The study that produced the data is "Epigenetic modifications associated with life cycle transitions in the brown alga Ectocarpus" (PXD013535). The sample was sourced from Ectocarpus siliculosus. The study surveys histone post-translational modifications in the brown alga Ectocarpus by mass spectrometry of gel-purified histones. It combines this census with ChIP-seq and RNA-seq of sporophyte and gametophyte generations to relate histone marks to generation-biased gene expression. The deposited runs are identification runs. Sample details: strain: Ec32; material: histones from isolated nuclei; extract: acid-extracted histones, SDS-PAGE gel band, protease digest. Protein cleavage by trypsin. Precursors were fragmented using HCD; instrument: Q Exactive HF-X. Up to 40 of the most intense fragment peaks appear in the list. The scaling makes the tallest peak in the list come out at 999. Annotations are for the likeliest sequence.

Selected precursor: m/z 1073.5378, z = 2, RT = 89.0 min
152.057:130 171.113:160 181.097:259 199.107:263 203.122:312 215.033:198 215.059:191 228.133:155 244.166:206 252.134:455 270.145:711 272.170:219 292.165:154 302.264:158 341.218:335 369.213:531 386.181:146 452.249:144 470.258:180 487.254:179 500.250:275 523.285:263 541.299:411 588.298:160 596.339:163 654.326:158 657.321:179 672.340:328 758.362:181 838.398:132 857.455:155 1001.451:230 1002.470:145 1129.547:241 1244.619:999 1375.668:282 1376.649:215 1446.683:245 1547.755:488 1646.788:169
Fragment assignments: y2 = 244.17; y5 = 657.32; y6 = 758.36; y10 = 1244.62; y11 = 1375.67; y12 = 1446.68; y13 = 1547.76; y14 = 1646.79; b5 = 500.25; y9-18 = 1129.55; a2 = 203.12; PTA-18 internal = 252.13; PTA internal = 270.15; VPTA internal = 369.21; PTAVT internal = 470.26; PFLE internal = 487.25; PTAVTA internal = 541.30; PFLET internal = 588.30
Proposed peptide: MVPTAVTAMPFLETSYYKP
Posterior probability: 0.90
Also possible: none found
PTMs: none | Chemical formula: C100H152N20O28S2 | Intensity explained: 59% | Cleavages seen: 8 of 18 | Organism: Ectocarpus siliculosus | Precursor neutral mass: 2145.061 Da